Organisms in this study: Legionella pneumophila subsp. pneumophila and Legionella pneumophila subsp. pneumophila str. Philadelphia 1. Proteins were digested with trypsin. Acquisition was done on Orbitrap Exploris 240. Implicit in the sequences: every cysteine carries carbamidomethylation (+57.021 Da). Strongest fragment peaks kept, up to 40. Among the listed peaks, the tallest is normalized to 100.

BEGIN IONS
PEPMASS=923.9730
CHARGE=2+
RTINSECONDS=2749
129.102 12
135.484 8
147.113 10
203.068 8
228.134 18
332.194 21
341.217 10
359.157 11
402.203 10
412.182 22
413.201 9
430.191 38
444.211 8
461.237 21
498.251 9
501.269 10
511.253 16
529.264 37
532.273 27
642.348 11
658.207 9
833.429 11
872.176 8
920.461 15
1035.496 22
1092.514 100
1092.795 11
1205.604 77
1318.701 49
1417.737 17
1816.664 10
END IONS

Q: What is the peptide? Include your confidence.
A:
1) DSVGAVILGDSSTLAEGQK: confident

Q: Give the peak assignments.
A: 1092.514 = y11+; 1205.604 = y12+; 1318.701 = y13+; 430.191 = b5+; 529.264 = b6+; 532.273 = y5+; 1035.496 = y10+; 412.182 = b5-H2O+; 332.194 = y3+; 461.237 = y4+; 228.134 = int VGA; 1417.737 = y14+; 511.253 = b6-H2O+; 920.461 = y9+; 129.102 = y1-H2O+; 359.157 = b4+; 642.348 = b7+; 833.429 = y8+; 341.217 = int GAVI; 147.113 = y1+; 501.269 = a6+; 203.068 = b2+; 444.211 = y4-NH3+

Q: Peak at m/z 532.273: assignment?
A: Ion: y5+. m/z: 532.273. Corresponds to the last 5 residues (AEGQK), charge 1+.

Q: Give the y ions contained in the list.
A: y1, y3, y4, y5, y8, y9, y10, y11, y12, y13 and y14.

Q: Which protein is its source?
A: ATP synthase subunit alpha 2 (atpA2, Q5ZR99, Legionella pneumophila), residues 73 to 91.